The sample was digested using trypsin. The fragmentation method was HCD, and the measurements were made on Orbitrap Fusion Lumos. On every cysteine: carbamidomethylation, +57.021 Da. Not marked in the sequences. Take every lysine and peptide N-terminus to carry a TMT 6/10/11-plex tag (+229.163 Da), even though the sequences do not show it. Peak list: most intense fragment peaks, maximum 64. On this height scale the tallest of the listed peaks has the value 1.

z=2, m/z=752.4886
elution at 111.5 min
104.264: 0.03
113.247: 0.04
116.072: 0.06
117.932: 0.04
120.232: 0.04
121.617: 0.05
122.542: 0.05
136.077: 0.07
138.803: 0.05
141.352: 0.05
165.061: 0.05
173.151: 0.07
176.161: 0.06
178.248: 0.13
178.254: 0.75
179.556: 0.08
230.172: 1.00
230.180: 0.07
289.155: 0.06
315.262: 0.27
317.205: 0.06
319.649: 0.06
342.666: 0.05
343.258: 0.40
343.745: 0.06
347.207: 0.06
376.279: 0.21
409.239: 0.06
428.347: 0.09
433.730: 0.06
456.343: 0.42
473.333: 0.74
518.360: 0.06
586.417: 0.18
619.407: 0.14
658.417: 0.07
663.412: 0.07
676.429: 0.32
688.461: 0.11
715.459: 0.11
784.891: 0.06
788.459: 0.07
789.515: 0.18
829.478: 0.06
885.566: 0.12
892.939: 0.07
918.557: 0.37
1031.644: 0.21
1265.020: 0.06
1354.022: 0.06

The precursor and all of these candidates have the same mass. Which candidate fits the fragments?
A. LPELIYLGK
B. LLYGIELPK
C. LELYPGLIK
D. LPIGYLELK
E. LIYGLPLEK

B fits best.

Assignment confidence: 99%
Annotation: y1+ at 376.279, y2+ at 473.333, y3+ at 586.417, y4+ at 715.459, y6+ at 885.566, b1+ at 343.258, b2+ at 456.343, b3+ at 619.407, b4+ at 676.429, b5+ at 789.515, b6+ at 918.557, b7+ at 1031.644, b4-H2O+ at 658.417, a1+ at 315.262, a2+ at 428.347, imm Y at 136.077, cleaved tag at 230.172